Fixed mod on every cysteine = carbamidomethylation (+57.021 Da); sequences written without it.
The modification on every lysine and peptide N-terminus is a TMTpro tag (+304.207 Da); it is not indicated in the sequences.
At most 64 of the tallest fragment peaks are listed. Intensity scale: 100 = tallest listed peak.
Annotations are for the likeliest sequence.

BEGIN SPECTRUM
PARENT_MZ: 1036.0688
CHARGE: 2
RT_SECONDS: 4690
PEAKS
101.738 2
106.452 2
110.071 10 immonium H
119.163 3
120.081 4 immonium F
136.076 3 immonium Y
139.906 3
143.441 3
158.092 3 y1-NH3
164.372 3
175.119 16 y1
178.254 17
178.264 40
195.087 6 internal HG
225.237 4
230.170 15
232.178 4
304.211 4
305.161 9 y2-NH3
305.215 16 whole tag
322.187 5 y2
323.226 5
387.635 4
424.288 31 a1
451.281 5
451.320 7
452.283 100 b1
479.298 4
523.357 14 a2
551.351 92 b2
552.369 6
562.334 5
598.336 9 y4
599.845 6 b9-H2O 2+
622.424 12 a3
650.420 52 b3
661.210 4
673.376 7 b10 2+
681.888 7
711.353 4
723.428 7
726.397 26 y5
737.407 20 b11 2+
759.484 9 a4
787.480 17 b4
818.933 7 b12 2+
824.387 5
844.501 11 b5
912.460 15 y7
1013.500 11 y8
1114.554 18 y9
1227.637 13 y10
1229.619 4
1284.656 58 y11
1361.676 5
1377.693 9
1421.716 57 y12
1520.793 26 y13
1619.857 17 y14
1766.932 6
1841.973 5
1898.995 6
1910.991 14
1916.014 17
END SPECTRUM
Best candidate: FVVHGLTTGEQYIFR
How sure: almost certain
Modified residues: only the fixed ones
Precursor mass error: +0.4 ppm
Intensity explained: 75%
Bond coverage: 13 of 14
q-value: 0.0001
Protein's organism: Mus musculus
Neutral mass: 2070.123 Da
Residues whose order the peaks leave open: G9-E10

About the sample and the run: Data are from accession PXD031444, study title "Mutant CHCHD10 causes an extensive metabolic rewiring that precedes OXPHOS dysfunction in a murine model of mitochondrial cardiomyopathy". Sample organism: Mus musculus. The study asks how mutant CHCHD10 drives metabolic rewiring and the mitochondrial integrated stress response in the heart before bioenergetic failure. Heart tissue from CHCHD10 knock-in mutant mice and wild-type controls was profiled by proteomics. Sample conditions: material: heart. The digest was prepared with trypsin. How were the spectra acquired? On Orbitrap Fusion Lumos, using HCD.